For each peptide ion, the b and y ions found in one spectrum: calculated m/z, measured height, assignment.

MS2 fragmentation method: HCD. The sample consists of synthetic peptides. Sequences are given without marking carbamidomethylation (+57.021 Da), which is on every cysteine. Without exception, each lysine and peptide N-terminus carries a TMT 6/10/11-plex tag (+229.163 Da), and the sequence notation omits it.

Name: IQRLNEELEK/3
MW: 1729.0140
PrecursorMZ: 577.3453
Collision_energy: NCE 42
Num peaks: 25
314.211 25 b3(2+)
343.254 54 b1
370.753 3 b4(2+)
376.276 100 y1
427.774 16 b5(2+)
471.313 41 b2
492.295 25 b6(2+)
505.318 92 y2
556.817 63 b7(2+)
613.359 19 b8(2+)
618.402 62 y3
627.414 4 b3
630.361 4 y8(2+)
677.880 19 b9(2+)
694.391 16 y9(2+)
740.498 4 b4
747.445 30 y4
854.541 2 b5
876.488 12 y5
983.584 5 b6
990.531 9 y6
1103.615 9 y7
1112.626 11 b7
1225.710 4 b8
1354.753 4 b9

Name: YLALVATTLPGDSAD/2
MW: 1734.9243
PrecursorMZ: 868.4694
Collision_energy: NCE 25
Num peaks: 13
292.114 1 y3
506.318 1 b2
561.215 100 y6
577.355 2 b3
674.299 8 y7
690.439 5 b4
775.347 1 y8
789.507 12 b5
860.544 10 b6
876.395 1 y9
961.592 9 b7
1062.640 7 b8
1175.724 8 b9

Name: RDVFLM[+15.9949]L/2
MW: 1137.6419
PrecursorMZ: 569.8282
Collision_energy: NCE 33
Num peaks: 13
132.102 9 y1
279.137 39 y2
374.221 30 b4(2+)
386.271 4 b1
392.221 9 y3
430.763 83 b5(2+)
501.298 30 b2
504.281 100 b6(2+)
600.367 7 b3
638.358 4 y5
747.435 18 b4
860.519 26 b5
1007.555 2 b6

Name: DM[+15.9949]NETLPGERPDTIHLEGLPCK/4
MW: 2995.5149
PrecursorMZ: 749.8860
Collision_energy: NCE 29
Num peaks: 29
317.183 32 y3(2+)
345.197 2 b1
376.276 14 y1
492.233 1 b2
536.306 14 y2
591.829 3 y8(2+)
633.359 100 y3
651.318 18 b15(3+)
689.012 4 b16(3+)
694.838 1 b10(2+)
732.026 11 b17(3+)
735.318 2 b4
751.034 22 b18(3+)
788.728 3 b19(3+)
800.877 7 b12(2+)
803.465 14 y5
836.366 5 b5
851.401 10 b13(2+)
907.943 40 b14(2+)
932.507 12 y6
947.506 1 y14(2+)
949.450 4 b6
976.473 10 b15(2+)
1024.543 4 y16(2+)
1033.015 1 b16(2+)
1045.591 5 y7
1097.536 1 b17(2+)
1126.047 3 b18(2+)
1182.589 4 b19(2+)

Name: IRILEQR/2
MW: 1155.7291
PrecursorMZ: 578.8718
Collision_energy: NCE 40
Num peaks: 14
175.119 73 y1
303.178 100 y2
343.254 15 b1
407.748 3 y6(2+)
427.787 12 b5(2+)
432.220 3 y3
491.816 9 b6(2+)
499.355 12 b2
545.304 6 y4
612.439 4 b3
658.388 17 y5
725.523 5 b4
814.489 2 y6
854.566 36 b5

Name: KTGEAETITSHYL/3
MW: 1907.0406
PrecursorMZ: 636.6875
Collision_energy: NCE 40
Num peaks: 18
294.218 1 b1(2+)
295.165 6 y2
344.742 1 b2(2+)
373.252 2 b3(2+)
432.224 3 y3
437.774 15 b4(2+)
473.292 12 b5(2+)
537.813 60 b6(2+)
587.428 3 b1
588.337 100 b7(2+)
644.879 24 b8(2+)
695.403 13 b9(2+)
738.919 4 b10(2+)
874.540 2 b4
945.577 2 b5
1074.620 4 b6
1175.667 4 b7
1288.751 1 b8

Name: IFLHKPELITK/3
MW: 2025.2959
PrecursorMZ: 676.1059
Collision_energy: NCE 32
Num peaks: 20
343.254 15 b1
376.276 11 y1
465.297 2 y6(2+)
477.323 13 y2
490.323 9 b2
549.365 100 b5(2+)
590.407 9 y3
597.892 4 b6(2+)
603.407 13 b3
662.413 19 b7(2+)
703.492 13 y4
712.456 17 y8(2+)
718.955 13 b8(2+)
740.466 11 b4
768.997 9 y9(2+)
775.497 13 b9(2+)
832.534 2 y5
842.532 30 y10(2+)
929.587 68 y6
1097.724 2 b5

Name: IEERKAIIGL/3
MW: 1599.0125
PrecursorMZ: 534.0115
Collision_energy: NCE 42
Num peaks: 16
132.102 48 y1
189.123 59 y2
302.207 13 y3
343.254 67 b1
379.224 24 b4(2+)
415.292 2 y4
472.297 100 b2
500.347 26 y7(2+)
557.853 33 b5(2+)
564.869 76 y8(2+)
593.371 13 b6(2+)
601.339 28 b3
629.390 48 y9(2+)
649.913 13 b7(2+)
757.441 9 b4
1257.773 2 y9

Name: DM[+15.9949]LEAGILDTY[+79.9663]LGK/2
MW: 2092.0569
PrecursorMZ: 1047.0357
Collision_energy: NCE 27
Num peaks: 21
345.197 67 b1
376.276 57 y1
433.297 56 y2
492.233 12 b2
546.381 28 y3
605.317 21 b3
734.359 53 b4
789.411 11 y4
805.396 34 b5
862.418 15 b6
890.459 100 y5
1005.486 63 y6
1088.586 29 b8
1118.570 53 y7
1203.613 51 b9
1231.654 12 y8
1288.675 35 y9
1359.712 28 y10
1488.755 9 y11
1717.796 10 b13
1748.874 13 y13

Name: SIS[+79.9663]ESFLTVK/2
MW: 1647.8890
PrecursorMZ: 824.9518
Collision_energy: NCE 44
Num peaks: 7
317.202 79 b1
376.276 100 y1
430.286 25 b2
475.344 35 y2
576.392 30 y3
689.476 10 y4
923.576 7 y6

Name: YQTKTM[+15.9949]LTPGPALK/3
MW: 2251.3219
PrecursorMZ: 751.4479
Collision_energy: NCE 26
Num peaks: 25
329.228 7 y4(2+)
376.276 17 y1
393.234 5 b1
406.266 31 y6(2+)
456.789 5 y7(2+)
489.360 7 y2
490.302 4 b4(2+)
521.292 4 b2
540.826 3 b5(2+)
560.397 2 y3
614.344 13 b6(2+)
657.450 13 y4
670.886 27 b7(2+)
714.471 8 y5
721.410 100 b8(2+)
798.447 11 b10(2+)
811.524 85 y6
866.526 3 y12(2+)
882.492 4 b12(2+)
912.572 10 y7
930.555 3 y13(2+)
939.034 3 b13(2+)
1025.656 4 y8
1340.765 2 b7
1441.812 6 b8

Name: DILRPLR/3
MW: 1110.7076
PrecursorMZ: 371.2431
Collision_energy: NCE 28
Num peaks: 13
175.119 39 y1
193.132 14 y3(2+)
271.182 5 y4(2+)
288.203 5 y2
327.724 4 y5(2+)
345.197 75 b1
364.237 43 b4(2+)
384.266 100 y6(2+)
385.256 92 y3
412.763 8 b5(2+)
458.281 53 b2
469.305 13 b6(2+)
571.365 11 b3

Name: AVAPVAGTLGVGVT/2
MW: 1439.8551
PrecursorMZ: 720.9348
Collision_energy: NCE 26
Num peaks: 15
219.134 15 y2
276.155 15 y3
375.224 15 y4
400.276 15 b2
432.245 31 y5
471.313 54 b3
545.329 15 y6
667.434 100 b5
738.471 100 b6
795.493 38 b7
896.540 85 b8
1009.624 62 b9
1066.646 62 b10
1165.714 23 b11
1222.736 15 b12